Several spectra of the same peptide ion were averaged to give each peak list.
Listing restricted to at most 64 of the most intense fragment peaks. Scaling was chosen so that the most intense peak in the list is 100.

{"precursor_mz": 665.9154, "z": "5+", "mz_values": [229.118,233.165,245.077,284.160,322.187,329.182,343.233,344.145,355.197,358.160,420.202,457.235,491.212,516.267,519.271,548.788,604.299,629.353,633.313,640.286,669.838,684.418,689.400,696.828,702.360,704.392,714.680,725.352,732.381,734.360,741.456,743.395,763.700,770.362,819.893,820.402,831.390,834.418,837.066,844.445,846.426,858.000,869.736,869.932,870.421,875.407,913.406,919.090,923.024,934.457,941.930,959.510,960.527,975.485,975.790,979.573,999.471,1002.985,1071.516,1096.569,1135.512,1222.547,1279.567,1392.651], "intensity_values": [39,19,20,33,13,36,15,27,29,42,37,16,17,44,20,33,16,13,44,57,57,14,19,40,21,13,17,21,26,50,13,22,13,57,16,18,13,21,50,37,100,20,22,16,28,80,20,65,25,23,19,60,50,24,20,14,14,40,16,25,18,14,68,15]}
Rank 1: TN(+0.98)LAGLMDGYFHHEASIEGGQHLNVNVMNR
Estimated confidence: 0.99
Mods: deamidation on N2
Formula: C142H217N43O46S2
Calculated monoisotopic mass: 3324.5404 Da
Share of listed intensity explained: 51%
Stretches of unproven order: T1-L3, G5-L6, G9-Y10, S16-I17, G19-Q21, M28-R30
Ion assignments: internal-N(+0.98)L = 229.118, y3 = 420.202, y4 = 519.271, y9^2 = 548.788, y10-17^2 = 604.299, y5 = 633.313, y12^2 = 669.838, y19^3 = 714.680, y13-18^2 = 725.352, y6 = 732.381, y13^2 = 734.360, y20^3 = 763.700, y15^2 = 834.418, y22^3 = 837.066, y7 = 846.426, y16^2 = 869.932, y16^2 M+1 = 870.421, y23^3 = 875.407, y24^3 = 919.090, y17^2 = 934.457, y8 = 959.510, y8 M+1 = 960.527, y26^3 = 975.790, y27^3 = 999.471, y18^2 = 1002.985, y19^2 = 1071.516, y9 = 1096.569

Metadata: In terms of species, the sample is from Escherichia coli. Fragmentation was carried out by HCD.